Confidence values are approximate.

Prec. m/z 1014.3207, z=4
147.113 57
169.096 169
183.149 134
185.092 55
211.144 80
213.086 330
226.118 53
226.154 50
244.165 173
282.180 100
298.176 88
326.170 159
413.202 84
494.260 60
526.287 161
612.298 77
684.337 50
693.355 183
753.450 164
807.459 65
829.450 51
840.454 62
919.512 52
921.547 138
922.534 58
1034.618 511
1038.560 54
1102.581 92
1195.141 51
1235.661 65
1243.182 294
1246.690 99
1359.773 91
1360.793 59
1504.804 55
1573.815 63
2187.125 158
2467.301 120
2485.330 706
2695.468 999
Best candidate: KVPTDVLPALPDIPLPAIQSNYRPLPSLELISSFQPK
Match probability: 0.90
Other possibilities: none
Modifications: none | Chemical formula: C189H305N45O53 | Theoretical neutral mass: 4053.2554 Da | Precursor mass error: -0.4 ppm | Intensity explained: 88% | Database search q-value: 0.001 | Measured neutral mass: 4053.254 Da
Marked peaks:
147.113 57 y1
169.096 169 int. PA
183.149 134 ?
185.092 55 int. PS
211.144 80 b2-NH3
213.086 330 int. PD
226.118 53 int. QP
226.154 50 y2-H2O
244.165 173 y2
282.180 100 int. LPA
298.176 88 int. VPT
326.170 159 int. LPD
413.202 84 int. VPTD
494.260 60 int. PALPD
526.287 161 int. PTDVL
612.298 77 ?
684.337 50 ?
693.355 183 y6
753.450 164 b7
807.459 65 ?
829.450 51 ?
840.454 62 ?
919.512 52 y8
921.547 138 b9
922.534 58 ?
1034.618 511 b10
1038.560 54 y18²⁺
1102.581 92 y19²⁺
1195.141 51 ?
1235.661 65 ?
1243.182 294 y22²⁺
1246.690 99 b12
1359.773 91 b13
1360.793 59 b13+i
1504.804 55 ?
1573.815 63 ?
2187.125 158 y19-NH3
2467.301 120 y22-H2O
2485.330 706 y22
2695.468 999 y24

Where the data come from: The sample was sourced from Cricetulus griseus. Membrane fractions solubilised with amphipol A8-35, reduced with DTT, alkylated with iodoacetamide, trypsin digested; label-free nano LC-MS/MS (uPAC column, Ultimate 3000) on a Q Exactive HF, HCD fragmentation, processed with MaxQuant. Recorded for this sample: strain: CHO cells; material: cells; extract: membrane fraction. Protease: trypsin. MS used: Q Exactive HF. Where isotope peaks gave a fragment's charge, it was converted to its singly charged m/z.